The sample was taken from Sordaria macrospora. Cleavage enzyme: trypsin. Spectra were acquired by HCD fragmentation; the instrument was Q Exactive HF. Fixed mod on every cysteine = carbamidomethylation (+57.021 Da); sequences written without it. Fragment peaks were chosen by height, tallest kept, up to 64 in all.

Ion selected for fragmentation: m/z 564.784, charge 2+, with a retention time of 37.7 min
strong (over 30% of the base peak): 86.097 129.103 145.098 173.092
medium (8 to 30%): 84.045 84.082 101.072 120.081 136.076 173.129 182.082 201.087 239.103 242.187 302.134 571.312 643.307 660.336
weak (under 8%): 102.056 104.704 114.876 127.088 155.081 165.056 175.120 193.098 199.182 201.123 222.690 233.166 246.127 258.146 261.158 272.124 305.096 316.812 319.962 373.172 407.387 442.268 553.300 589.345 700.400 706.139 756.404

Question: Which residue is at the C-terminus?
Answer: That is tyrosine (Y).

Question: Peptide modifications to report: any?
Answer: No, nothing to report.

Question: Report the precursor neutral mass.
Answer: Using (m/z − 1.00728) × 2, the mass is 1127.553 Da.

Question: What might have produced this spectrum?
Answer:
1) TAEALKEFGY (firm)

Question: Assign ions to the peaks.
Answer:
182.08: y1
239.10: y2
643.31: y5
173.09: b2
302.13: b3
373.17: b4
155.08: b2-H2O
145.10: a2
201.09: int. AE
242.19: int. LK
258.15: int. KE
272.12: int. AEA
442.27: int. EALK
84.05: immonium E-H2O
84.08: immonium K-NH3
86.10: immonium L/I
102.06: immonium E
120.08: immonium F
136.08: immonium Y